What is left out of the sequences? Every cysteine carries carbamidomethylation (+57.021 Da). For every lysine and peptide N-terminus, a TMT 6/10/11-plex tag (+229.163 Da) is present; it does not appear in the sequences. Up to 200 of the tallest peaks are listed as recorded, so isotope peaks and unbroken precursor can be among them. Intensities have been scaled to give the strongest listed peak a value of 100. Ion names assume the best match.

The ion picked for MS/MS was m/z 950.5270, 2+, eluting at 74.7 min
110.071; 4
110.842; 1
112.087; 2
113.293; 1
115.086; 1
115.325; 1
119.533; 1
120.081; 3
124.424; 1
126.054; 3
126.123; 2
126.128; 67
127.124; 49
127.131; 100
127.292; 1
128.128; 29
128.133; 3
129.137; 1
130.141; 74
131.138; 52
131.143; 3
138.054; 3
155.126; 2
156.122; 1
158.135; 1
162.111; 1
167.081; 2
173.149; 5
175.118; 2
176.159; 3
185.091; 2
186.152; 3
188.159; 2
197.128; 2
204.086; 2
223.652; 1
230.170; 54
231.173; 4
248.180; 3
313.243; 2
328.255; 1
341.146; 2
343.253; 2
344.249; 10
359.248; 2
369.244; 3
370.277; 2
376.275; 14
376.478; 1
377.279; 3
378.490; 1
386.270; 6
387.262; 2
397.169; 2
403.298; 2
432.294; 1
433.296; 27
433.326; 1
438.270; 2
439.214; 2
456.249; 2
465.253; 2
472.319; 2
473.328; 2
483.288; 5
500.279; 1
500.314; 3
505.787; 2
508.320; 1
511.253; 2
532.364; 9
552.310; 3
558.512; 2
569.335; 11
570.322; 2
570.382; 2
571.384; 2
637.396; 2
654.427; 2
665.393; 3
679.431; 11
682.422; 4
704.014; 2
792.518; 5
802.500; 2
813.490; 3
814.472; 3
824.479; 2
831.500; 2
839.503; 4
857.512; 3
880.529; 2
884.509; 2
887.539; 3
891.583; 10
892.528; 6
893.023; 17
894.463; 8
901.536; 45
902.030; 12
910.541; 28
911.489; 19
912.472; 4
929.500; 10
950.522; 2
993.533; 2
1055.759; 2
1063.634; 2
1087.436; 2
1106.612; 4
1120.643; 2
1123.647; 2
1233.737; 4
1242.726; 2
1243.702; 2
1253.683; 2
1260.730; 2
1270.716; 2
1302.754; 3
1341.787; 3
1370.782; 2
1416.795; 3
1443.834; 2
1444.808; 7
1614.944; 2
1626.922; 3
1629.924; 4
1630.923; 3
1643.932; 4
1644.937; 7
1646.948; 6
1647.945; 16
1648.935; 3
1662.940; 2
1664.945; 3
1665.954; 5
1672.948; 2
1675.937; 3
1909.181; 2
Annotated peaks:
  112.087 imm. R-NH3
  120.081 imm. F
  126.123 reporter ion
  126.128 reporter ion
  127.124 reporter ion
  127.131 reporter ion
  128.128 reporter ion
  128.133 reporter ion
  129.137 reporter ion
  130.141 reporter ion
  131.138 reporter ion
  131.143 reporter ion
  230.170 tag ion
  231.173 tag ion M+1
  359.248 y1-NH3
  376.275 y1
  377.279 y1 M+1
  386.270 b1
  433.296 y2
  456.249 b7-H3PO4 2+
  472.319 a2
  483.288 b2-NH3
  500.314 b2
  532.364 y3
  569.335 b3-H3PO4
  679.431 y4
  682.422 b4-H3PO4
  792.518 y5
  891.583 y6
  901.536 p-H3PO4 2+
  902.030 p-H3PO4 2+ M+1
  911.489 b7-H3PO4
  950.522 p 2+
  1063.634 y8
  1120.643 y9
  1123.647 b9-H3PO4
  1233.737 y10
  1270.716 b10-H3PO4
  1302.754 y11-H3PO4
  1416.795 y12-H3PO4
Possible sequences: {"RNS[+79.9663]LGGDVLFVGK": "99%"}
Formula: C76[13C]8H141N20[15N]2O25P; Calculated monoisotopic mass: 1899.0385 Da; Error: +0.5 ppm; Intensity explained: 67%; Protein's organism: Homo sapiens; Residues whose order the peaks leave open: G6-D7

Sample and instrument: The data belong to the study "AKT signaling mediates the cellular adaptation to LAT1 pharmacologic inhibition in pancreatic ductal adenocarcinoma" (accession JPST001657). The origin of the sample is Homo sapiens. Proteins were proteolysed with trypsin. Tandem mass spectra were obtained on Q Exactive.